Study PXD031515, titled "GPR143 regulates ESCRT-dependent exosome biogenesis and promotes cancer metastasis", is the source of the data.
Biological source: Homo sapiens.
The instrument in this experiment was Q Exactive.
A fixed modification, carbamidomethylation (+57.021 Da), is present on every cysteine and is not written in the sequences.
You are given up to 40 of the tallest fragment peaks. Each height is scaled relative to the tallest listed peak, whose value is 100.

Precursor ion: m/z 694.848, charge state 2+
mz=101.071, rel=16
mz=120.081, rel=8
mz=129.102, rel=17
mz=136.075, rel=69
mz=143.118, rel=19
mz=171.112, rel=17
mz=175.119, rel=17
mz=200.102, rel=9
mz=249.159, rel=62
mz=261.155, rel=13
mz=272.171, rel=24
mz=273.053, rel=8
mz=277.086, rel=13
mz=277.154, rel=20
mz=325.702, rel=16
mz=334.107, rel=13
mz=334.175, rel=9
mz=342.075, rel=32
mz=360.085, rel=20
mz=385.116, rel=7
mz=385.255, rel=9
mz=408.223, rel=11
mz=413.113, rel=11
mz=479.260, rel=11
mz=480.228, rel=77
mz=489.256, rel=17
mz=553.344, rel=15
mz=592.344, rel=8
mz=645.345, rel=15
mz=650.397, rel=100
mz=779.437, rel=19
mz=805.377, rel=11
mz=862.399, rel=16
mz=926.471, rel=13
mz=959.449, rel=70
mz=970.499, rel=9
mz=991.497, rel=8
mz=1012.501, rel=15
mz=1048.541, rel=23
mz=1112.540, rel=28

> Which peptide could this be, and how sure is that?
YLGEM(ox)EPPALPR
ID confidence: very high

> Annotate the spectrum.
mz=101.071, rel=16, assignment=?
mz=120.081, rel=8, assignment=?
mz=129.102, rel=17, assignment=?
mz=136.075, rel=69, assignment=imm. Y
mz=143.118, rel=19, assignment=internal-LG-CO
mz=171.112, rel=17, assignment=internal-LG
mz=175.119, rel=17, assignment=y1
mz=200.102, rel=9, assignment=?
mz=249.159, rel=62, assignment=a2
mz=261.155, rel=13, assignment=?
mz=272.171, rel=24, assignment=y2
mz=273.053, rel=8, assignment=?
mz=277.086, rel=13, assignment=internal-EM(ox)
mz=277.154, rel=20, assignment=b2
mz=325.702, rel=16, assignment=y6++
mz=334.107, rel=13, assignment=internal-GEM(ox)
mz=334.175, rel=9, assignment=b3
mz=342.075, rel=32, assignment=?
mz=360.085, rel=20, assignment=?
mz=385.116, rel=7, assignment=?
mz=385.255, rel=9, assignment=y3
mz=408.223, rel=11, assignment=?
mz=413.113, rel=11, assignment=?
mz=479.260, rel=11, assignment=?
mz=480.228, rel=77, assignment=?
mz=489.256, rel=17, assignment=?
mz=553.344, rel=15, assignment=y5
mz=592.344, rel=8, assignment=?
mz=645.345, rel=15, assignment=?
mz=650.397, rel=100, assignment=y6
mz=779.437, rel=19, assignment=y7
mz=805.377, rel=11, assignment=?
mz=862.399, rel=16, assignment=?
mz=926.471, rel=13, assignment=y8
mz=959.449, rel=70, assignment=?
mz=970.499, rel=9, assignment=?
mz=991.497, rel=8, assignment=?
mz=1012.501, rel=15, assignment=?
mz=1048.541, rel=23, assignment=y10-CH4SO
mz=1112.540, rel=28, assignment=y10

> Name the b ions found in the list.
b2 and b3.

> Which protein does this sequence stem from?
Telomere length regulation protein TEL2 homolog (TELO2, Q9Y4R8), residues 38 to 49.